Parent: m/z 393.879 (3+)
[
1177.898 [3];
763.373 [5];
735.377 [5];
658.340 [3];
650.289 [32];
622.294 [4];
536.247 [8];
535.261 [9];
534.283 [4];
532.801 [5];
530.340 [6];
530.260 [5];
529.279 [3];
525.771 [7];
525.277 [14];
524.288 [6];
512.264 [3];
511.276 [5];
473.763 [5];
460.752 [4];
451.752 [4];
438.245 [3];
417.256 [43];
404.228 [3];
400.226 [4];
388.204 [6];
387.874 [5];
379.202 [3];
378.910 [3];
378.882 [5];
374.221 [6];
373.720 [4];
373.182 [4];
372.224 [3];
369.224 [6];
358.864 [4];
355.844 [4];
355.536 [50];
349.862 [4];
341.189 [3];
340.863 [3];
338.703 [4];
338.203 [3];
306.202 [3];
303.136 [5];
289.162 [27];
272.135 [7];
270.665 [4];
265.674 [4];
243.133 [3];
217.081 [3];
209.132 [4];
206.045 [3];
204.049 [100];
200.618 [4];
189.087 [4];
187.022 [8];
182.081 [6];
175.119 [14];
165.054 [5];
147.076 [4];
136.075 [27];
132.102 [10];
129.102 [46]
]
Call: DTRYNIKNR (99%)
Modifications: none; Formula: C49H82N18O16; Monoisotopic mass: 1178.6156 Da; Share of listed intensity explained: 49%; Bonds covered: 8 of 8; From protein: Protein Largen (PRR16, Q569H4); Location: 221-229
Identified fragments: 136.075 immonium Y, 175.119 y1, 189.087 a2, 200.618 y3-17^2, 209.132 y3^2, 217.081 b2, 265.674 y4^2, 272.135 y2-17, 289.162 y2, 355.536 y8^3, 373.182 b3, 387.874 prec-18^3, 388.204 prec-17^3, 400.226 y3-17, 404.228 y6^2, 417.256 y3, 473.763 y7-17^2, 524.288 y8-17^2, 530.340 y4, 532.801 y8^2, 535.261 TRYN internal, 536.247 b4, 622.294 a5, 650.289 b5, 735.377 a6, 763.373 b6

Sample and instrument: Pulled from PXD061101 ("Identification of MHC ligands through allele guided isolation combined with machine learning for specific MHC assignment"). The analysed material came from Homo sapiens. Experimental condition: strain: LP-1; material: cell line MHC class I immunopeptides; extract: 50% acetonitrile C18 elution. The samples were not digested with a protease. Spectra from Q Exactive, fragmentation method HCD.